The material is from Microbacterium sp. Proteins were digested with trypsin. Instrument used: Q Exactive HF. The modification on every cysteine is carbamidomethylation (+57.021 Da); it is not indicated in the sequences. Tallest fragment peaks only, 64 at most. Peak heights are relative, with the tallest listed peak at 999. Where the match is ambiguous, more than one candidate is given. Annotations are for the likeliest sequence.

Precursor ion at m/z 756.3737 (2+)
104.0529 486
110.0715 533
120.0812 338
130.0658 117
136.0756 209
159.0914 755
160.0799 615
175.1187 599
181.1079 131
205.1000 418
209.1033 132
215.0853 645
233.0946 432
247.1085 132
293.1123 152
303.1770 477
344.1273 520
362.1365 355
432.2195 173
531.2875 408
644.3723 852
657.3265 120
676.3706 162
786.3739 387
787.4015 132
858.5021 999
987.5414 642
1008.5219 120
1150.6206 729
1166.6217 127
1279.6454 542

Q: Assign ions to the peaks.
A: 175.1187 y1 +R, 303.1770 y2 +Q, 432.2195 y3 +E, 531.2875 y4 +V, 644.3723 y5 +L, 858.5021 y7 +TI, 987.5414 y8 +E, 1279.6454 y10 +EY, 233.0946 b2 +MT, 362.1365 b3 +E, 215.0853 b2-18, 344.1273 b3-18, 205.1000 a2, 293.1123 internal-EY, 104.0529 M immonium, 136.0756 Y immonium

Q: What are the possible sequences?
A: MTEYETILVEQR
How sure: almost certain

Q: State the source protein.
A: Probable enoyl-CoA hydratase echA8 (MLI01_22990, A0A4Y4BAR3, Microbacterium maritypicum), residues 1 to 12 (not unique: other genes encoding it, 3).